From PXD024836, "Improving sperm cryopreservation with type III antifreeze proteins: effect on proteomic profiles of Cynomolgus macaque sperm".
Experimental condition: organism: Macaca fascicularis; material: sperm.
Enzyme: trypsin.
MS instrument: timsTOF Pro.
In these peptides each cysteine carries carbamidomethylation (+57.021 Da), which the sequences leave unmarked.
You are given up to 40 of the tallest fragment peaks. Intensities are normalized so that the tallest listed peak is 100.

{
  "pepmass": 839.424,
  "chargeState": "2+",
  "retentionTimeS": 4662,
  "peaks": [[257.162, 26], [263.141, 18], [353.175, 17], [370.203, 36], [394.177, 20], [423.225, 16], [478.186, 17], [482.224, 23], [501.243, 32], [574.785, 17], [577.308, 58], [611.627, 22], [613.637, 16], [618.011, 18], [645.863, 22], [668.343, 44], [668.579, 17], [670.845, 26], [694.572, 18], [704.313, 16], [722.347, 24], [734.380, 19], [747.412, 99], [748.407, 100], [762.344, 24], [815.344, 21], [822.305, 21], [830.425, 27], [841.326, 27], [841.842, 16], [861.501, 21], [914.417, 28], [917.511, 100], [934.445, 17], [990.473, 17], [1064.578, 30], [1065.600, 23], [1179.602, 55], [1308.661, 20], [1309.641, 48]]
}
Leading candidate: NVGVEDFGLGLLMASR 90%
Formula: C73H120N20O23S
Theoretical neutral mass: 1676.8556 Da
Share of listed intensity explained: 39%
Bonds covered: 6 of 15
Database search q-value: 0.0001
Precursor neutral mass: 1676.833 Da
Specificity: one end was not made by the enzyme
Peak annotations:
y9 917.51
y7 747.41
y5 577.31
y11 1179.60
b4 370.20
y10 1064.58
b9-NH3 914.42
p-H2O^2 830.43
b5-NH3 482.22
b4-NH3 353.18